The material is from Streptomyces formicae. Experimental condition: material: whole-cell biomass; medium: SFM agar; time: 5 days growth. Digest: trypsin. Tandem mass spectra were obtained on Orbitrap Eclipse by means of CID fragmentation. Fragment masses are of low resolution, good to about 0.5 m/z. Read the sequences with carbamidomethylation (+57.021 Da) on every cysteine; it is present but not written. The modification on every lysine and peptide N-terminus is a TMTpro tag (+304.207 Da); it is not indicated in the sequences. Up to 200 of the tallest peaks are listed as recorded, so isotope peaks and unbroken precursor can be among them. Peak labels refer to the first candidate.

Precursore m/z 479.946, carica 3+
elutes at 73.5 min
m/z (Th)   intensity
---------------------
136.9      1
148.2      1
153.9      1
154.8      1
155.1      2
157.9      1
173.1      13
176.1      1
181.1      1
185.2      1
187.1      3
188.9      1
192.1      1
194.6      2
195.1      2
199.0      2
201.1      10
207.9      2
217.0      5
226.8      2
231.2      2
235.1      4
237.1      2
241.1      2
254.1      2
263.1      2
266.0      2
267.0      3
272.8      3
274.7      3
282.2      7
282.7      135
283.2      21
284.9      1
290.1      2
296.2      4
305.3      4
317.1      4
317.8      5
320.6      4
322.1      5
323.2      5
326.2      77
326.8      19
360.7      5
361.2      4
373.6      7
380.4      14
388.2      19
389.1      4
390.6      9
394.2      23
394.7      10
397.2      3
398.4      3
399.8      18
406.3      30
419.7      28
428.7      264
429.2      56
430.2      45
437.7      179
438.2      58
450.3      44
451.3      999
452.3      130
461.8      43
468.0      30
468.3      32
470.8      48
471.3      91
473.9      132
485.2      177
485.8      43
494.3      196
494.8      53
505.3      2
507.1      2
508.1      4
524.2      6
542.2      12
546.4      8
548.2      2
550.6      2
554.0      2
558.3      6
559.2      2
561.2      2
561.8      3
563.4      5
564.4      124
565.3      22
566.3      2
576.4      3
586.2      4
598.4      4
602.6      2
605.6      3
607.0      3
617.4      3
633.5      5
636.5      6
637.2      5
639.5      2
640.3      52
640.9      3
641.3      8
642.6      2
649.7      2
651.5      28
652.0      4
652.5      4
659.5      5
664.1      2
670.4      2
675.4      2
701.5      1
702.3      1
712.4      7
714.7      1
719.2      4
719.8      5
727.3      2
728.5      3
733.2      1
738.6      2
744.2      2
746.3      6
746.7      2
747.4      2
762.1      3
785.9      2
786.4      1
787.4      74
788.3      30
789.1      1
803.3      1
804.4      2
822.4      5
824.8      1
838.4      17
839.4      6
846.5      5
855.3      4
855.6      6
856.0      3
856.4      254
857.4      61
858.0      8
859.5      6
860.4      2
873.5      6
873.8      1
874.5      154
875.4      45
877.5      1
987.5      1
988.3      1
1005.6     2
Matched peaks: 282.7 = y2^2+; 326.2 = y3^2+; 394.2 = b4^2+; 428.7 = b5-H2O^2+; 437.7 = b5^2+; 451.3 = y1; 452.3 = y1 isotope; 468.3 = b1; 473.9 = parent-H2O^3+; 485.2 = b6-H2O^2+; 494.3 = b6^2+; 564.4 = y2; 565.3 = y2 isotope; 640.3 = b3; 651.5 = y3; 787.4 = b4; 788.3 = b4 isotope; 856.4 = b5-H2O; 857.4 = b5-H2O isotope; 874.5 = b5; 875.4 = b5 isotope
What it could be:
1. YGDFSLK 99%
Formula: C55[13C]14H106N10[15N]4O18 | Bond coverage: 5 of 6 | Measured neutral mass: 1436.816 Da | Order not shown by the fragments: G2-D3